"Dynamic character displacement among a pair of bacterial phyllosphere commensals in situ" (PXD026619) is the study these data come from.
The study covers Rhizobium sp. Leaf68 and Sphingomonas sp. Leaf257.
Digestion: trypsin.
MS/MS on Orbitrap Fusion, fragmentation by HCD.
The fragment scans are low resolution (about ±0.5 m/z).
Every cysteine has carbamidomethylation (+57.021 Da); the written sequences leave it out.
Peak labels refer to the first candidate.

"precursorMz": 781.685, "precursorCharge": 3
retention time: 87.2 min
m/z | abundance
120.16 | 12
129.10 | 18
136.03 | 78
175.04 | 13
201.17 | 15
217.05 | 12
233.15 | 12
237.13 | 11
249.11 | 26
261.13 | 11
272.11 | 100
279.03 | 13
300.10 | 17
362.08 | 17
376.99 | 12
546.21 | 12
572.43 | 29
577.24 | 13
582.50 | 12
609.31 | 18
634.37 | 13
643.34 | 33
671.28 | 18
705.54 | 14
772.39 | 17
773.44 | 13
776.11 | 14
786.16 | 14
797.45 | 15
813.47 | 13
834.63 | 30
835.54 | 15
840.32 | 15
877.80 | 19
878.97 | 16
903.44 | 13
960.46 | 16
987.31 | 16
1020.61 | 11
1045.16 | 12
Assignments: y1 +R 175.04 | y2 +P 272.11 | y5 +GQD 572.43 | y6 +A 643.34 | y7 +E 772.39 | y8 +M 903.44 | y9 +G 960.46 | b6 577.24 | b7 +Q 705.54 | b10 +AML 1020.61 | b11++ +A 546.21 | imm(Y) 136.03
Hits:
#1 AAYAEAQAMLAEYGMEAGQDPR (0.99)
Modified residues: none
Molecular formula: C99H151N27O35S2
Theoretical neutral mass: 2342.0307 Da
Bond coverage: 11 of 21
Source protein: oligopeptidase A (N4G62_13155, A0ABU5LSR6)
Protein positions: 84-105
Observed mass: 2342.033 Da